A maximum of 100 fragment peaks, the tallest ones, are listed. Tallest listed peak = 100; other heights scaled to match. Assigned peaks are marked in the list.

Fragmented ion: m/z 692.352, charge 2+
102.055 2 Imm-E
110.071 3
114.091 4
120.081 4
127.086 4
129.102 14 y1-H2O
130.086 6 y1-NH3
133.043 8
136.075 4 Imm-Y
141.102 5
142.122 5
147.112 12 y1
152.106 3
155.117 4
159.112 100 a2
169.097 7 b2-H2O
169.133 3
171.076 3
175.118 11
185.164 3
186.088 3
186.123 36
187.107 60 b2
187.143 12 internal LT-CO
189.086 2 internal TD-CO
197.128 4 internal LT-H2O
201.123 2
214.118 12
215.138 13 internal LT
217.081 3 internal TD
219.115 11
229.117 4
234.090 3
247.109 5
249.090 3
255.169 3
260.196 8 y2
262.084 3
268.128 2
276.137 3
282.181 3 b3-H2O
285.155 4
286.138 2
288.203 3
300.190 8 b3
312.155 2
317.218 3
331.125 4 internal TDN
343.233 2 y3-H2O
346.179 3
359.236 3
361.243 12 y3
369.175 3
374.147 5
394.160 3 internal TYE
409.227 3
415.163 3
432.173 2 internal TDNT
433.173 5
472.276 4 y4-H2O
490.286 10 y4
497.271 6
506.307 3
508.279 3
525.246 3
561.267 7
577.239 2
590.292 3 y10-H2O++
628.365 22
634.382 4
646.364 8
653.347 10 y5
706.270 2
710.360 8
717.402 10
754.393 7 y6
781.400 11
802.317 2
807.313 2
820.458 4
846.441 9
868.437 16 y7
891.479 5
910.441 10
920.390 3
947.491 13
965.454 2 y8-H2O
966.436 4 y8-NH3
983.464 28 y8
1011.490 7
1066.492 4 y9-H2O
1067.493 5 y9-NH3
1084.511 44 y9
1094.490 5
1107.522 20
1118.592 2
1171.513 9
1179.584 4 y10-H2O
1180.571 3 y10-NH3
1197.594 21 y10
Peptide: SVLTDNTYETLK
Posterior probability: 0.99
Modifications: none; Protein's organism: Danio rerio; Order not shown by the fragments: S1-V2
Another precursor seems to contribute: NVC[Carbamidomethyl]TEAGM[Oxidation]FAIR/2 at m/z 692.82, with 175.118 is y1, 214.118 is b2, 288.203 is y2, 359.236 is y3, 374.147 is b3, 506.307 is y4, 710.360 is y6, 781.400 is y7, 910.441 is y8, 1011.490 is y9, 1171.513 is y10

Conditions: The sample derives from Danio rerio. Cleavage enzyme: trypsin. Spectra from Q Exactive.